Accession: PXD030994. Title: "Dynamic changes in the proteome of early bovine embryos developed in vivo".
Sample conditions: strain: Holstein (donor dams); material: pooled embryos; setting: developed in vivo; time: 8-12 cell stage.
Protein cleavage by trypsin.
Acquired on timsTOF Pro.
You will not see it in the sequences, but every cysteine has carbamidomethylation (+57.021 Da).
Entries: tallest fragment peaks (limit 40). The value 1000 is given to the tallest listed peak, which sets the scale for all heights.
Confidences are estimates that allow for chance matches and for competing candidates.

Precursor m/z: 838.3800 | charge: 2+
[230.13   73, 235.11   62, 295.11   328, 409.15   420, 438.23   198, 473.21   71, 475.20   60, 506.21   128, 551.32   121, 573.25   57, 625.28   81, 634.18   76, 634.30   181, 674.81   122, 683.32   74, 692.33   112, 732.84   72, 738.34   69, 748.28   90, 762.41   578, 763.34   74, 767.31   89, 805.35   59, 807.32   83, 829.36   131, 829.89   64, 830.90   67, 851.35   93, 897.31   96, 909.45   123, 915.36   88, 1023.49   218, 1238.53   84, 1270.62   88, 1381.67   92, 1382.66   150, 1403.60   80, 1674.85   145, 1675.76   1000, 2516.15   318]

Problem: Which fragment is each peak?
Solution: 438.23 [y3 +YQK]; 551.32 [y4 +L]; 762.41 [y6 +PN]; 909.45 [y7 +M[+15.9949]]; 1023.49 [y8 +N]; 634.30 [y10++ +PF]; 1381.67 [y11 +N]; 295.11 [b2 +FM[+15.9949]]; 409.15 [b3 +N]; 506.21 [b4 +P]; 767.31 [b6 +FN]; 1238.53 [b10]; 897.31 [b7-NH3]; 829.36 [precursor-H2O++]; 1675.76 [precursor]; 473.21 [int. NPFN]; 1382.66 [y11 isotope]

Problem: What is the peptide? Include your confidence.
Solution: FM[+15.9949]NPFNM[+15.9949]PNLYQK
Conf.: 0.99